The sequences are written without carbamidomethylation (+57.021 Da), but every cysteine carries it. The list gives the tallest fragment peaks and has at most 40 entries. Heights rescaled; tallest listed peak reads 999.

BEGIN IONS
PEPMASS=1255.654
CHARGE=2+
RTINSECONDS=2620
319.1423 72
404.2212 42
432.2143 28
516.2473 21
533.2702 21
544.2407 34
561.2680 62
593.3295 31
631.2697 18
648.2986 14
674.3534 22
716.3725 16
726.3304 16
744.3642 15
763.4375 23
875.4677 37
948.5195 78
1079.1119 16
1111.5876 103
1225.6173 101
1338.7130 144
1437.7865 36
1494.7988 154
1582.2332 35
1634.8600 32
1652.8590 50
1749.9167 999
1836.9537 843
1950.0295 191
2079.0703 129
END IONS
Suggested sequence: FGNIEISPSAGVLNYGQGLFEGLK, 99%
Modified residues: none | Theoretical neutral mass: 2509.2853 Da | Matched intensity: 94% | Neutral mass: 2509.293 Da
Fragment matches: 319.1423 is b3, 533.2702 is a5, 544.2407 is b5-NH3, 561.2680 is b5, 593.3295 is y5, 674.3534 is b6, 744.3642 is b7-NH3, 763.4375 is y7, 875.4677 is y17 2+, 948.5195 is y9, 1111.5876 is y10, 1225.6173 is y11, 1338.7130 is y12, 1437.7865 is y13, 1494.7988 is y14, 1634.8600 is y16-H2O, 1652.8590 is y16, 1749.9167 is y17, 1836.9537 is y18, 1950.0295 is y19, 2079.0703 is y20

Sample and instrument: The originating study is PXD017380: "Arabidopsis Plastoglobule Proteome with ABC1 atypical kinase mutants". Taxon: Arabidopsis thaliana. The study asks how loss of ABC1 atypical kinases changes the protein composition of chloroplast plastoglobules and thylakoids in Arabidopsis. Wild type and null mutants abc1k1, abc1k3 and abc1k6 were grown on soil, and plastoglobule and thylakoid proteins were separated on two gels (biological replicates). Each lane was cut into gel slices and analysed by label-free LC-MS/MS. Thylakoids pelleted from leaf homogenate; plastoglobules released by sonication and floated on sucrose, lyophilized; SDS-PAGE, lanes cut into 7 or 9 slices, in-gel trypsin digestion; label-free nano-LC-MS/MS on Q Exactive. Recorded for this sample: strain: Col-0; time: 2.5 weeks growth; medium: soil, 16 hour photoperiod. Proteins were cut into peptides with trypsin. Instrument = Q Exactive.